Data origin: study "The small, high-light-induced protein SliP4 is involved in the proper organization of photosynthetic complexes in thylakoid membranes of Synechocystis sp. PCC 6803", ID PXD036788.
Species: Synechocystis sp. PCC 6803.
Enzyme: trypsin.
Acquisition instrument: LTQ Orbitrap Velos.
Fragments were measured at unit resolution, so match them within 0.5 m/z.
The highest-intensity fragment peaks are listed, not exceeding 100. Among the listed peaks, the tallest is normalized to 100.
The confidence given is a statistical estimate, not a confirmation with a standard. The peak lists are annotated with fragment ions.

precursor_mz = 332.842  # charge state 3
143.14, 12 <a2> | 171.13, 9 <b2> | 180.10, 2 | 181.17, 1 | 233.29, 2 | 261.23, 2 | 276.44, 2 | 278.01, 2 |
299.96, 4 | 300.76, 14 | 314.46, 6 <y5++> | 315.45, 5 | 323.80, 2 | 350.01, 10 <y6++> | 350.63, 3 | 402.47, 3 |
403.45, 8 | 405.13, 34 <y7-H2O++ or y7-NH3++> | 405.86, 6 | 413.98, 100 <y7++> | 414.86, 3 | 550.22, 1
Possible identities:
1) GLQAHVDKE: fairly high
Formula: C42H69N13O15; Bonds covered: 3 of 8; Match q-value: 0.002; Protein match: Large ribosomal subunit protein uL10 (rplJ, P23350); Protein positions: 165-173; Measured neutral mass: 995.504 Da; Residues whose order the peaks leave open: G1-L2, H5-E9